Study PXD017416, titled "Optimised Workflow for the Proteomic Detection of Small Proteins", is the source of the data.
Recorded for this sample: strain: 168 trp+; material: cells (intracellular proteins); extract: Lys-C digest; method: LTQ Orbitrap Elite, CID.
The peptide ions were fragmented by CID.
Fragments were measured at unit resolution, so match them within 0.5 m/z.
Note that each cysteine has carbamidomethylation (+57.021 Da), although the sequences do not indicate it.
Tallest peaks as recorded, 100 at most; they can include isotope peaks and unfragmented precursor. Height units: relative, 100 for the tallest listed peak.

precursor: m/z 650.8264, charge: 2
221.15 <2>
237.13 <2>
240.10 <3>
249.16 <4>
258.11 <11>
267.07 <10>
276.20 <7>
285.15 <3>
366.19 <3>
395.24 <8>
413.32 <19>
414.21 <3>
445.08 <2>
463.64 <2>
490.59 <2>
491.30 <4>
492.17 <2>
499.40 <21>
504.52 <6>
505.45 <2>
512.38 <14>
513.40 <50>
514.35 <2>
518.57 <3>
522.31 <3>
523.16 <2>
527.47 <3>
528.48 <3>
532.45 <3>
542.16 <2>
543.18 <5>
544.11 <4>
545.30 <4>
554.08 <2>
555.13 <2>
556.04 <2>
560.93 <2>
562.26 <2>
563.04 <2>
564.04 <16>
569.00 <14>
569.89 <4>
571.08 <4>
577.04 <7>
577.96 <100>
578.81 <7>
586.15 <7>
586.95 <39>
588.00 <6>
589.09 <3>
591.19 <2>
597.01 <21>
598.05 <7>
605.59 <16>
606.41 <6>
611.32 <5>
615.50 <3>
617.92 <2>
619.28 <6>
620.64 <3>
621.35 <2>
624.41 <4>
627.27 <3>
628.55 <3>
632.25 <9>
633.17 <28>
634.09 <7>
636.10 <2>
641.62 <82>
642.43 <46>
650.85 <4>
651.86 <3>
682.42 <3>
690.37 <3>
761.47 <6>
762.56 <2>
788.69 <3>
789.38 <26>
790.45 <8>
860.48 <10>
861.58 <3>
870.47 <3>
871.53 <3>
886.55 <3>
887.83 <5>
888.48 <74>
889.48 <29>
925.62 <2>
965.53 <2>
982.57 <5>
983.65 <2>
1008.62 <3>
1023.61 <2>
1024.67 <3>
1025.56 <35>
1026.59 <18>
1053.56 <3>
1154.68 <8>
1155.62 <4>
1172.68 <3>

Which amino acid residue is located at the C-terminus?
That is lysine (K).

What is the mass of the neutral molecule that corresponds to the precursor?
1299.638 Da [(m/z − 1.00728) × 2].

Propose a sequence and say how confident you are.
  CSAGSRAVVHEK | very high

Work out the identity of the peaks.
276.20 [y2], 413.32 [y3], 414.21 [y3 isotope], 512.38 [y4], 513.40 [b10++], 569.00 [b11-H2O++], 577.96 [b11++], 611.32 [y5], 619.28 [b6], 641.62 [precursor-H2O++], 682.42 [y6], 690.37 [b7], 761.47 [a8], 789.38 [b8], 790.45 [b8 isotope], 860.48 [a9], 870.47 [b9-H2O], 888.48 [b9], 889.48 [b9 isotope], 925.62 [y8], 982.57 [y9], 983.65 [y9 isotope], 1008.62 [b10-NH3], 1025.56 [b10], 1026.59 [b10 isotope], 1053.56 [y10], 1154.68 [b11], 1155.62 [b11 isotope]

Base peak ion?
m/z 577.96 represents b11++, namely the first 11 residues (CSAGSRAVVHE), charge 2+.

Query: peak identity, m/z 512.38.
m/z 512.38 = y4; the last 4 residues (VHEK), charge 1+.

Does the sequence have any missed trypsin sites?
Uncut after R6; total 1.

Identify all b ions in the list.
b6, b7, b8, b9, b10 and b11.